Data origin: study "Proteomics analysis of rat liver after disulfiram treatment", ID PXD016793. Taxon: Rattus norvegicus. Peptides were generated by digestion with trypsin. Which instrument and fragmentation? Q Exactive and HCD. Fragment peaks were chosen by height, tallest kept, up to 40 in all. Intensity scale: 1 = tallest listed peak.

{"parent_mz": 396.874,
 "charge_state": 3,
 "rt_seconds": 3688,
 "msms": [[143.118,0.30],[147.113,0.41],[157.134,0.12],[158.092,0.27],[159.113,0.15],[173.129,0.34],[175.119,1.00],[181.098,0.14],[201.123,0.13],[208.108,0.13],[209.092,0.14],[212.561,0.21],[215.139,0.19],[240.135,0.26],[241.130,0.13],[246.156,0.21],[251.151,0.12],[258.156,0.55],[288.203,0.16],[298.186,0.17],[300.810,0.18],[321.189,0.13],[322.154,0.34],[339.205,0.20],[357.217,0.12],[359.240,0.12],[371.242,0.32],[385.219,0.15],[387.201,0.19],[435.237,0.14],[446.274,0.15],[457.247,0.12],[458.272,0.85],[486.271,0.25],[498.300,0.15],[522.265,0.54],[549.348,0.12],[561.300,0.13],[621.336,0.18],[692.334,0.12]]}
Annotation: {"175.12": "y1 +R", "322.15": "y2 +M(+15.99)", "435.24": "y3 +I", "522.27": "y4 +S", "357.22": "b3 +EKV", "158.09": "y1-17", "258.16": "y2-64", "371.24": "y3-64", "458.27": "y4-64", "621.34": "y5-64", "240.14": "b2-18", "339.21": "b3-18", "486.27": "b4-18"}
Suggested sequence: EKVFYSIM(+15.99)R
Confidence: 0.99
Not ruled out: none found
Share of listed intensity explained: 52% | Bond coverage: 5 of 8 | Protein: Epoxide hydrolase 1 (Ephx1, P07687) | Residues: 287-295 | Protein's organism: Rattus norvegicus | Neutral mass: 1187.600 Da | Order not fixed by the main ion series: E1-V3, F4-Y5